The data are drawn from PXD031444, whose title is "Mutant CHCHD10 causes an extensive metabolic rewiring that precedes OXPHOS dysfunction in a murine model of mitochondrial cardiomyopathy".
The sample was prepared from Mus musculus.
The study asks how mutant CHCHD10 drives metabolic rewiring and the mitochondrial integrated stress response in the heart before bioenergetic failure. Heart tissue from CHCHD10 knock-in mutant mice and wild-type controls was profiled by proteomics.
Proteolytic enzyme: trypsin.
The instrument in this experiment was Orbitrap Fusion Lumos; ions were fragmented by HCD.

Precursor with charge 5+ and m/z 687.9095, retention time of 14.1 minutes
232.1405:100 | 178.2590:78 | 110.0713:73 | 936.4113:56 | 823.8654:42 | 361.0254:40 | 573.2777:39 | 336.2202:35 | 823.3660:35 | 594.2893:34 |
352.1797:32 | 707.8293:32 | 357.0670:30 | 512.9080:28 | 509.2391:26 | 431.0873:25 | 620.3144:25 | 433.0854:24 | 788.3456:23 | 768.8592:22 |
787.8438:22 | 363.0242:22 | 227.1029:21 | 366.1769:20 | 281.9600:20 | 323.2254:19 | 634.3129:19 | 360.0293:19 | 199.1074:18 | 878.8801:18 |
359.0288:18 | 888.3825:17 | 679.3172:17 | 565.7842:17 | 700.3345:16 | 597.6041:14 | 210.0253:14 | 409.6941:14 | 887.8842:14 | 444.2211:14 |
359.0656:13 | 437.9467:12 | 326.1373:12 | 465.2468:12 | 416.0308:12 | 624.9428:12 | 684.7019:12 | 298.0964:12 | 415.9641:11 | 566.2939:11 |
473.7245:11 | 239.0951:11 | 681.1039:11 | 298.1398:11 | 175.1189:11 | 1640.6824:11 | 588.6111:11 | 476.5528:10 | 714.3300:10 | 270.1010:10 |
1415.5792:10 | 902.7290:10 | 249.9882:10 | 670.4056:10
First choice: [+304.2071]-C[+57.0215]EHSQALHC[+57.0215]HPEAC[+57.0215]GPDATC[+57.0215]VNRPDGR, 0.99
Modified residues: a TMTpro tag on the N-terminus, carbamidomethylation on C1, carbamidomethylation on C9, carbamidomethylation on C14 and carbamidomethylation on C20; Precursor mass error: +1.9 ppm; Share of listed intensity explained: 55%; Cleavages seen: 19 of 26; Source protein: Basement membrane-specific heparan sulfate proteoglycan core protein (Hspg2, E9PZ16); Taxon: Mus musculus; Neutral mass: 3434.511 Da; Residues whose order the peaks leave open: P16-D17, A18-R23, P24-D25
Annotated peaks:
imm. H 110.0713
y(1) 175.1189
internal PE-28 199.1074
internal PE 227.1029
y(2) 232.1405
internal HC[+57.0215]-28 270.1010
internal HC[+57.0215] 298.0964
internal PEA 298.1398
b(3)(2+) 366.1769
b(4)(2+) 409.6941
y(4) 444.2211
b(1) 465.2468
b(5)(2+) 473.7245
b(9)(3+) 476.5528
b(6)(2+) 509.2391
b(7)(2+) 565.7842
a(2) 566.2939
y(10)(2+) 573.2777
b(2) 594.2893
b(12)(3+) 597.6041
b(8)(2+) 634.3129
y(12)(2+) 679.3172
y(13)(2+) 707.8293
b(9)(2+) 714.3300
y(14)(2+) 787.8438
y(14)(2+) isotope 788.3456
y(15)(2+) 823.3660
y(15)(2+) isotope 823.8654
y(16)-18(2+) 878.8801
y(16)(2+) 887.8842
y(16)(2+) isotope 888.3825
y(17)(2+) 936.4113